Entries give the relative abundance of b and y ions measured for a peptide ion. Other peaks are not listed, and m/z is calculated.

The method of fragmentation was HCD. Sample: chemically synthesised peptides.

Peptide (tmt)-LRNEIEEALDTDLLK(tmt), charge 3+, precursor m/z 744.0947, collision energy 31
<peaks>
• 371.72 — 11 "b4++";
• 376.28 — 100 "y1";
• 489.36 — 100 "y2";
• 492.79 — 22 "b6++";
• 557.31 — 44 "b7++";
• 592.83 — 67 "b8++";
• 602.44 — 56 "y3";
• 649.37 — 33 "b9++";
• 706.88 — 89 "b10++";
• 717.47 — 44 "y4";
• 757.41 — 11 "b11++";
• 814.92 — 56 "b12++";
• 818.52 — 56 "y5";
• 871.46 — 11 "b13++";
• 933.55 — 44 "y6";
• 1046.63 — 11 "y7";
• 1184.65 — 11 "b8"
</peaks>

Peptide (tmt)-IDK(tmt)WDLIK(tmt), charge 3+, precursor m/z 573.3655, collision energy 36
<peaks>
• 343.25 — 9 "b1";
• 376.28 — 27 "y1";
• 408.27 — 9 "b3++";
• 458.28 — 27 "b2";
• 489.36 — 12 "y2";
• 501.31 — 5 "b4++";
• 558.83 — 100 "b5++";
• 602.44 — 46 "y3";
• 615.37 — 17 "b6++";
• 630.91 — 32 "y6++";
• 671.91 — 13 "b7++";
• 688.42 — 15 "y7++";
• 717.47 — 11 "y4";
• 815.54 — 1 "b3";
• 903.55 — 7 "y5";
• 1116.65 — 4 "b5";
• 1229.73 — 2 "b6";
• 1342.81 — 1 "b7"
</peaks>

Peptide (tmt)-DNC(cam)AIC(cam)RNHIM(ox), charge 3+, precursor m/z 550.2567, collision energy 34
<peaks>
• 166.05 — 30 "y1";
• 279.14 — 15 "y2";
• 345.20 — 12 "b1";
• 416.20 — 1 "y3";
• 459.24 — 6 "b2";
• 480.23 — 6 "y7++";
• 560.27 — 10 "b7++";
• 617.29 — 51 "b8++";
• 619.27 — 11 "b3";
• 685.82 — 100 "b9++";
• 690.31 — 15 "b4";
• 742.36 — 6 "b10++";
• 803.39 — 4 "b5";
• 846.37 — 3 "y6";
• 959.45 — 2 "y7"
</peaks>

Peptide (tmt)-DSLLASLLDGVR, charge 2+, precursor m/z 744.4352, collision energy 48
<peaks>
• 175.12 — 52 "y1";
• 274.19 — 3 "y2";
• 331.21 — 100 "y3";
• 345.20 — 31 "b1";
• 432.23 — 36 "b2";
• 446.24 — 3 "y4";
• 545.31 — 42 "b3";
• 559.32 — 2 "y5";
• 658.40 — 29 "b4";
• 672.40 — 2 "y6";
• 729.43 — 20 "b5";
• 759.44 — 4 "y7";
• 816.47 — 14 "b6";
• 830.47 — 4 "y8";
• 929.55 — 3 "b7";
• 943.56 — 2 "y9";
• 1056.64 — 2 "y10";
• 1143.67 — 6 "y11"
</peaks>

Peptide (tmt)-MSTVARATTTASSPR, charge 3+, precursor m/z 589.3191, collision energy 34
<peaks>
• 175.12 — 54 "y1";
• 272.17 — 18 "y2";
• 359.20 — 21 "y3";
• 361.21 — 15 "b1";
• 438.25 — 66 "b6++";
• 446.24 — 21 "y4";
• 448.24 — 7 "b2";
• 473.77 — 10 "b7++";
• 517.27 — 31 "y5";
• 524.29 — 14 "b8++";
• 549.29 — 32 "b3";
• 559.80 — 8 "y11++";
• 574.82 — 10 "b9++";
• 609.33 — 8 "y12++";
• 618.32 — 46 "y6";
• 625.34 — 13 "b10++";
• 648.36 — 37 "b4";
• 659.86 — 14 "y13++";
• 660.86 — 37 "b11++";
• 703.37 — 44 "y14++";
• 704.38 — 62 "b12++";
• 719.40 — 46 "b5";
• 747.89 — 100 "b13++";
• 796.42 — 17 "b14++";
• 820.42 — 28 "y8";
• 891.45 — 34 "y9"
</peaks>

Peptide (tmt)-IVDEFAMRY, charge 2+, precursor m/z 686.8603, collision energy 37
<peaks>
• 182.08 — 6 "y1";
• 338.18 — 7 "y2";
• 343.25 — 48 "b1";
• 442.32 — 17 "b2";
• 469.22 — 6 "y3";
• 540.26 — 7 "y4";
• 557.35 — 90 "b3";
• 596.32 — 22 "b8++";
• 686.39 — 100 "b4";
• 816.37 — 99 "y6";
• 833.46 — 71 "b5";
• 904.50 — 79 "b6";
• 931.40 — 23 "y7";
• 1030.47 — 60 "y8";
• 1035.54 — 21 "b7"
</peaks>